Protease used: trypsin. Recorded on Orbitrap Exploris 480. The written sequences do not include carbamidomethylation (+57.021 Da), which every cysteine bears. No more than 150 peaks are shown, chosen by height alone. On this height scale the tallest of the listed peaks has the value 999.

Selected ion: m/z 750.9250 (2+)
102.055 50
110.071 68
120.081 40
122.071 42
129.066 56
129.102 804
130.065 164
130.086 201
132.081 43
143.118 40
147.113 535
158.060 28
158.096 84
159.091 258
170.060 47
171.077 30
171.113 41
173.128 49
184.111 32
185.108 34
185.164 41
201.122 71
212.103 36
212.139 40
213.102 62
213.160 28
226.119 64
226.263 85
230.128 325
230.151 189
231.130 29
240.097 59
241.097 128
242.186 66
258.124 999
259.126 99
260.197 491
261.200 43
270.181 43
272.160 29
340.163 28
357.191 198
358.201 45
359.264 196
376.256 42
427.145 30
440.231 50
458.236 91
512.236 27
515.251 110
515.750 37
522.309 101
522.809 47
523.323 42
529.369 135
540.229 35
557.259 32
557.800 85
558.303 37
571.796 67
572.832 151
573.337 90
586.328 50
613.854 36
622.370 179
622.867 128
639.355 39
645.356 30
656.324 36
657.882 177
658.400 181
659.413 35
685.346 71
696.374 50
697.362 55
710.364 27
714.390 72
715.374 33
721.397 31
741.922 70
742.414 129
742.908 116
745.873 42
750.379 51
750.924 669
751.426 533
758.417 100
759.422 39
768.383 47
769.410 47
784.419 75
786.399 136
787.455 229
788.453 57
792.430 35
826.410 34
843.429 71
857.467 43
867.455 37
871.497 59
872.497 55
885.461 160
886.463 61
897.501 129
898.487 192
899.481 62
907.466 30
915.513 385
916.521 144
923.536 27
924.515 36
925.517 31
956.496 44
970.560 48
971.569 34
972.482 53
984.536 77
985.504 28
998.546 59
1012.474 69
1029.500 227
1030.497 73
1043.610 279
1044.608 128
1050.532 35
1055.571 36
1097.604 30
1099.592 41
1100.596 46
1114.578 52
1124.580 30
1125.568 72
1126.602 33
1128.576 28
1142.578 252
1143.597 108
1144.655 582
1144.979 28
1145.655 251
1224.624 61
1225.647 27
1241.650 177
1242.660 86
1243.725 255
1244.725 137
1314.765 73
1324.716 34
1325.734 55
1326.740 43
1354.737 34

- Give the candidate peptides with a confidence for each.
  WAVTKQEEGIVLK
Confidence: very strong

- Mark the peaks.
  b2+ at 258.12, y1-H2O+ at 129.10, p++ at 750.92, y10+ at 1144.66, y1+ at 147.11, p++ iso1 at 751.43, y2+ at 260.20, y8+ at 915.51, a2+ at 230.13, y9+ at 1043.61, imm W at 159.09, y11+ at 1243.73, b10+ at 1142.58, y10+ iso1 at 1145.66, y7+ at 787.46, b9+ at 1029.50, y1-NH3+ at 130.09, b3+ at 357.19, y3+ at 359.26, y8-NH3+ at 898.49, int(TK) at 230.15, y11++ at 622.37, y12++ at 657.88, b11+ at 1241.65, y10++ at 572.83, y8+ iso1 at 916.52, y11+ iso1 at 1244.73, y5+ at 529.37, p-NH3++ at 742.41, y8-H2O+ at 897.50, y9+ iso1 at 1044.61, y11++ iso1 at 622.87, b9++ at 515.25, y9++ at 522.31, b2+ iso1 at 259.13, b4+ at 458.24, y10++ iso1 at 573.34, b11+ iso1 at 1242.66, b9+ iso1 at 1030.50, y12+ at 1314.77, b6+ at 714.39, b10-NH3+ at 1125.57, b7+ at 843.43, int(VT) at 201.12, p-H2O++ at 741.92, b9-NH3+ at 1012.47, b10++ at 571.80, y2-H2O+ at 242.19, b11-NH3+ at 1224.62, y7+ iso1 at 788.45, b6-NH3+ at 697.36, b8+ at 972.48, b6-H2O+ at 696.37, b4-H2O+ at 440.23, imm E at 102.06, b5+ at 586.33, int(VT-CO) at 173.13, y9++ iso1 at 522.81, y2+ iso1 at 261.20, a12+ at 1326.74, int(GIV) at 270.18, int(AV) at 171.11, int(IV-CO) at 185.16, int(AV-CO) at 143.12, int(TK-H2O) at 212.14, b9++ iso1 at 515.75, y11-NH3++ at 613.85, b12+ at 1354.74, b7-NH3+ at 826.41, b10-H2O+ at 1124.58, a2+ iso1 at 231.13, int(AVT) at 272.16, int(IV) at 213.16

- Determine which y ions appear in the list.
  y1, y2, y3, y5, y7, y8, y9, y10, y11 and y12.